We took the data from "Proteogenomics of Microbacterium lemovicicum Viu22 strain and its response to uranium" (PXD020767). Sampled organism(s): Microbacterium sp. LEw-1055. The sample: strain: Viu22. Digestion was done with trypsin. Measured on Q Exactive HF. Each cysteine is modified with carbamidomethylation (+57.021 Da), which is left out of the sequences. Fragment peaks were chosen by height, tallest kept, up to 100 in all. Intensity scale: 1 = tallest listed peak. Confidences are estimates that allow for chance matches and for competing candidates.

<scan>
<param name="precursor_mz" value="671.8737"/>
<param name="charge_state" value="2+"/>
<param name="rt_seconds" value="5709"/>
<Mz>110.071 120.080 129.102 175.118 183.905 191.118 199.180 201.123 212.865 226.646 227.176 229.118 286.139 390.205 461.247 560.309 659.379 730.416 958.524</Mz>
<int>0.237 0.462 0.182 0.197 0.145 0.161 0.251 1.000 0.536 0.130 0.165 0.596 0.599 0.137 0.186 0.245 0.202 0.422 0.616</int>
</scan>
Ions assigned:
- y1, 175.118
- a2, 201.123
- b2, 229.118
- b3, 286.139
- y4, 390.205
- y5, 461.247
- y6, 560.309
- y7, 659.379
- y8, 730.416
- y10, 958.524
Assignment: DLGVDLAVVAGTGR, probability 0.90
PTMs: none
Formula: C57H99N17O20
Theoretical neutral mass: 1341.7252 Da
Precursor error: +5.7 ppm
Explained intensity: 65%
Neutral mass: 1341.733 Da